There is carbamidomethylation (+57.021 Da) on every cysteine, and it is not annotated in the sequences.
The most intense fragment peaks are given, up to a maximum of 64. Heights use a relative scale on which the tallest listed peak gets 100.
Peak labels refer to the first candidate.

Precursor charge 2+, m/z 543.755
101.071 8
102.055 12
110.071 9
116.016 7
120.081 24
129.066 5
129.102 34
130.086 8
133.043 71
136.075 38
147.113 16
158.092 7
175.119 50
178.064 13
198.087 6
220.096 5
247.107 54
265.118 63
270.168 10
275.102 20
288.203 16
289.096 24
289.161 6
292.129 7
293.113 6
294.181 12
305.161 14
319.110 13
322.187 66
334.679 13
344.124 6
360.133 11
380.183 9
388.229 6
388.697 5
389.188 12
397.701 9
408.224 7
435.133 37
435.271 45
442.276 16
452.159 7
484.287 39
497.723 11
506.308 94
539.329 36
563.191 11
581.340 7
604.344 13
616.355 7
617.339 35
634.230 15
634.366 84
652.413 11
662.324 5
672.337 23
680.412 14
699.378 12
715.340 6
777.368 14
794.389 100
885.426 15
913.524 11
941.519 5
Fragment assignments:
* 175.119 = y1
* 322.187 = y2
* 435.271 = y3
* 506.308 = y4
* 634.366 = y5
* 794.389 = y6
* 397.701 = y6^2
* 293.113 = b2
* 158.092 = y1-17
* 305.161 = y2-17
* 617.339 = y5-17
* 777.368 = y6-17
* 389.188 = y6-17^2
* 275.102 = b2-18
* 435.133 = b3-18
* 563.191 = b4-18
* 634.230 = b5-18
* 102.055 = a1
* 265.118 = a2
* 289.096 = CQ internal
* 360.133 = CQA internal
* 452.159 = YCQ internal
* 101.071 = immonium Q
* 120.081 = immonium F
* 133.043 = immonium C(cam)
* 136.075 = immonium Y
Best hit: EYCQAIFR
Confidence: near certain, 99%
Runners-up: -
Modified residues: only the fixed ones; Calculated monoisotopic mass: 1085.4964 Da; Matched intensity: 64%; Backbone bonds with an ion: 6 of 7; Taxon: Homo sapiens
Probable second peptide in the scan: LRVDPVNFK, charge 2, m/z 544.32; its peaks: y1 147.113, y2 294.181, y3 408.224, b4 484.287, b5 581.340, y5 604.344, b6 680.412, b8 941.519

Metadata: The sample material stems from Homo sapiens. Conditions of this sample: material: right atrium biopsy; clinical group: mitral valve regurgitation; fraction: 9. Digested with trypsin. Setup: Q Exactive, HCD.